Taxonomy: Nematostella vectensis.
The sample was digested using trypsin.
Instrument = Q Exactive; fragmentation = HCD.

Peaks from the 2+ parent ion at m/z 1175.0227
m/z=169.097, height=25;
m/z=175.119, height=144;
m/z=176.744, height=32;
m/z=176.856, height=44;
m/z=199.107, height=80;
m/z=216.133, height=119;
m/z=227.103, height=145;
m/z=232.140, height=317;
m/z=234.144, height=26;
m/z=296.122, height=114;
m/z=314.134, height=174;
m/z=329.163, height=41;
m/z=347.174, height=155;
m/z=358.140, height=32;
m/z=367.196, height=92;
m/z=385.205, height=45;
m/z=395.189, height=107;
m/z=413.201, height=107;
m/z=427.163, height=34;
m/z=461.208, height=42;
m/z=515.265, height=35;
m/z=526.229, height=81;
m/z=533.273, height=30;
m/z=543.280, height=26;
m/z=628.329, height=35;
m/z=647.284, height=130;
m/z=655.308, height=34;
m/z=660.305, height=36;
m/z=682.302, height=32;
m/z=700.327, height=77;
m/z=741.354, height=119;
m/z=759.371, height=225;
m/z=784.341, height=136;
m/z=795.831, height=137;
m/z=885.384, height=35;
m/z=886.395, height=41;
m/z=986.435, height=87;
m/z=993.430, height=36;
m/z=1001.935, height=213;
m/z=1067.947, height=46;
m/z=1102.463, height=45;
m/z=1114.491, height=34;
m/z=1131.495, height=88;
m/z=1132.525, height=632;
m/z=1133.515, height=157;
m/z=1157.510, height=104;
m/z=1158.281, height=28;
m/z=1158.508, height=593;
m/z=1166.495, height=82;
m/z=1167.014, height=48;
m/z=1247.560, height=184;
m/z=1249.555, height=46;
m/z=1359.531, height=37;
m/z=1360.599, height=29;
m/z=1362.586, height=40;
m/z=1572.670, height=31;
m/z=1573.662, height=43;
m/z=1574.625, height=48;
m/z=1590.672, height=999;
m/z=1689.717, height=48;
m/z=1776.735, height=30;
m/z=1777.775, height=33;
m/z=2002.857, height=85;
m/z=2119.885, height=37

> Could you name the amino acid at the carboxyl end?
R (arginine).

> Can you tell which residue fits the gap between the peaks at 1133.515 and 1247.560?
With a residue mass of 114.043, asparagine (N) matches the gap of 114.045.

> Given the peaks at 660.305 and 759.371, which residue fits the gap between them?
gap=99.066; residue=valine (V); residue mass=99.068

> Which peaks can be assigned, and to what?
175.12 -> y1 +R, 232.14 -> y2 +G, 461.21 -> y4 +ND, 647.28 -> y5 +W, 784.34 -> y6 +H, 885.38 -> y7 +T, 986.44 -> y8 +T, 1133.52 -> y9 +F, 1247.56 -> y10 +N, 1362.59 -> y11 +D, 1590.67 -> y13 +PM, 795.83 -> y13^2+, 1689.72 -> y14 +V, 1131.50 -> y19^2+, 216.13 -> b2 +SK, 347.17 -> b3 +M, 660.31 -> b6 +PES, 759.37 -> b7 +V, 682.30 -> b12^2+, 2002.86 -> b17, 1001.94 -> b17^2+, 1572.67 -> y13-H2O, 1573.66 -> y13-NH3, 199.11 -> b2-NH3, 329.16 -> b3-H2O, 741.35 -> b7-H2O, 993.43 -> b17-NH3^2+, 1166.50 -> parent-NH3^2+, 227.10 -> int. PE, 296.12 -> int. PES-H2O, 314.13 -> int. PES, 358.14 -> int. MPE, 413.20 -> int. PESV

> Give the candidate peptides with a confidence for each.
SKMPESVPMDNFTTHWNDGR
Estimated confidence: 99%
Other candidates: none in contention

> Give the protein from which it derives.
Calponin-homology (CH) domain-containing protein (NEMVEDRAFT_v1g239614, A7RNL3), residues 498 to 517.

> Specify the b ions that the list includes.
b2, b3, b6, b7, b12 and b17.